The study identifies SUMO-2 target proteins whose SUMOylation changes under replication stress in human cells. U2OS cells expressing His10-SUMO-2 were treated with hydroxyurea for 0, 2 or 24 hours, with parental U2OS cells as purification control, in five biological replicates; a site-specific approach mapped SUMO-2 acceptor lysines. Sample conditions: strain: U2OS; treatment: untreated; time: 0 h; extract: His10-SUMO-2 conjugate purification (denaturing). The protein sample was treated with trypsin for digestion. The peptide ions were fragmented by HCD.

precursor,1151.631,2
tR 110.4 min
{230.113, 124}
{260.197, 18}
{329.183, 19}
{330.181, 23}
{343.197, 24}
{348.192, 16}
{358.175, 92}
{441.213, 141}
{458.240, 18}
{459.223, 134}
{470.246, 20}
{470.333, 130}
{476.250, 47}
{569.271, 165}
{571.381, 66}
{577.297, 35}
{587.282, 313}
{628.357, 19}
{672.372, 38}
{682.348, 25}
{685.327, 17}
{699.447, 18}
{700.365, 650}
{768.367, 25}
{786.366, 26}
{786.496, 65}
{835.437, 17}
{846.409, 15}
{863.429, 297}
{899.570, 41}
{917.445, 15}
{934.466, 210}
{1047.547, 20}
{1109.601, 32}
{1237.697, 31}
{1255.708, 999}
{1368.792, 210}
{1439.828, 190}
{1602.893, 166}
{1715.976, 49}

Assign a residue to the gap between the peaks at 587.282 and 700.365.
With a residue mass of 113.084, leucine or isoleucine (L/I) matches the gap of 113.083.

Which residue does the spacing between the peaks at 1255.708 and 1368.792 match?
That is a gap of 113.084, so it matches leucine or isoleucine (L/I) (residue mass 113.084).

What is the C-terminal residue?
Lysine, i.e. K.

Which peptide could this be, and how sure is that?
(-17.03)-QFVTQLYALPC(+57.02)VLSQTPLLK (high, 99%)

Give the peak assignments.
230.113 int(TQ) | 260.197 y2 | 329.183 int(VTQ) | 330.181 a3 | 343.197 int(TQL) | 348.192 int(FVT) | 358.175 b3 | 441.213 b4-H2O | 459.223 b4 | 470.246 int(LPC(+57.02)V) | 470.333 y4 | 476.250 int(FVTQ) | 569.271 b5-H2O | 571.381 y5 | 587.282 b5 | 628.357 y11^2 | 672.372 a6 | 682.348 b6-H2O | 700.365 b6 | 835.437 a7 | 846.409 b7-NH3 | 863.429 b7 | 917.445 b8-NH3 | 934.466 b8 | 1047.547 b9 | 1237.697 y11-H2O | 1255.708 y11 | 1368.792 y12 | 1439.828 y13 | 1602.893 y14 | 1715.976 y15

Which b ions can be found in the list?
b3, b4, b5, b6, b7, b8 and b9.